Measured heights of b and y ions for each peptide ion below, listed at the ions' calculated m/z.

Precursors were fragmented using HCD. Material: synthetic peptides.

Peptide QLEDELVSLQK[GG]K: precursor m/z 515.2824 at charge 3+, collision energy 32
(147.113, 5) y1
(242.150, 6) b2
(315.700, 4) y4++
(359.216, 4) y5++
(371.193, 6) b3
(389.251, 23) y2
(408.751, 3) y6++
(486.219, 6) b4
(517.309, 24) y3
(615.262, 25) b5
(630.393, 23) y4
(717.425, 100) y5
(728.346, 19) b6
(816.494, 22) y6
(827.415, 1) b7
(929.578, 3) y7

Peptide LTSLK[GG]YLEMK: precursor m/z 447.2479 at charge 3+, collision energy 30
(147.113, 38) y1
(215.139, 38) b2
(260.644, 2) y4++
(278.153, 60) y2
(302.171, 4) b3
(407.196, 31) y3
(415.255, 2) b4
(463.244, 12) y6++
(519.786, 13) y7++
(520.280, 59) y4
(563.302, 11) y8++
(613.826, 11) y9++
(657.393, 5) b5
(683.343, 100) y5
(820.456, 3) b6
(925.481, 41) y6
(1038.565, 11) y7

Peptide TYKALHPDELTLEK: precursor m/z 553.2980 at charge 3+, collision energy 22
(147.113, 10) y1
(265.118, 16) b2
(276.155, 3) y2
(357.700, 16) b6++
(463.740, 6) b8++
(464.250, 4) b4
(472.750, 100) y8++
(528.261, 2) b9++
(541.280, 6) y9++
(577.334, 2) b5
(584.803, 1) b10++
(597.822, 2) y10++
(603.371, 1) y5
(633.340, 18) y11++
(635.327, 3) b11++
(691.869, 3) b12++
(697.388, 62) y12++
(714.393, 24) b6
(732.414, 3) y6
(756.391, 6) b13++
(778.920, 4) y13++
(847.441, 3) y7
(944.494, 9) y8